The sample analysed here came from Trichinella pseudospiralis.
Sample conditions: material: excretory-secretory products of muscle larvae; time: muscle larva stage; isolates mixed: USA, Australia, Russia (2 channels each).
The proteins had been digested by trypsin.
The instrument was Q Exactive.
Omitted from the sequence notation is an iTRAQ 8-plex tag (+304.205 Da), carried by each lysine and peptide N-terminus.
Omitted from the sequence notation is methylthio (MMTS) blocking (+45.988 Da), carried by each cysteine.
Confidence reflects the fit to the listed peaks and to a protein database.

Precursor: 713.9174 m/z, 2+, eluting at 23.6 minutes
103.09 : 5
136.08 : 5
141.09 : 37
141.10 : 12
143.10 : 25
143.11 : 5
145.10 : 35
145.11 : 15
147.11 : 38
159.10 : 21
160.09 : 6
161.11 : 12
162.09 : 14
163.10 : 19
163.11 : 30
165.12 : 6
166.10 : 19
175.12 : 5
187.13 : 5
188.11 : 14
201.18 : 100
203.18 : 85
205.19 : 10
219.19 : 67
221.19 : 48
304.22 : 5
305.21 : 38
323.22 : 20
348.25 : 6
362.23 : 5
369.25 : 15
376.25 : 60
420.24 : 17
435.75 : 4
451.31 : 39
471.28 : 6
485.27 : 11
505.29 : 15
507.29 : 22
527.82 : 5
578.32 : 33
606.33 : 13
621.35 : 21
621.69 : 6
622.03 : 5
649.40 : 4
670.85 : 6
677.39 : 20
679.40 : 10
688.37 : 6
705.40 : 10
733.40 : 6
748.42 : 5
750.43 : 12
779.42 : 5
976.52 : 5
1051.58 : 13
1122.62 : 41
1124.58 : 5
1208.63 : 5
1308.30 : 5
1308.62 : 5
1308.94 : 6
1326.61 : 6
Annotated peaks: {"451.31": "y1 +K", "679.40": "y3 +NN", "750.43": "y4 +A", "1051.58": "y7 +MAV", "376.25": "b1 +A", "507.29": "b2 +M", "578.32": "b3 +A", "677.39": "b4 +V", "748.42": "b5 +A", "976.52": "b7 +NN", "348.25": "a1", "705.40": "p-NH3²⁺", "305.21": "tag ion"}
Possible sequences:
* AMAVANNK: 98%
Modifications: only the fixed ones
Molecular formula: C47[13C]14H107N17[15N]2O17S
Precursor mass error: -1.5 ppm
Explained intensity: 24%
Bonds covered: 6 of 7
Protein: thioredoxin-dependent peroxiredoxin (PRDX2, A0A0V0YFM6)
Species: Trichinella pseudospiralis
Residues whose order the peaks leave open: none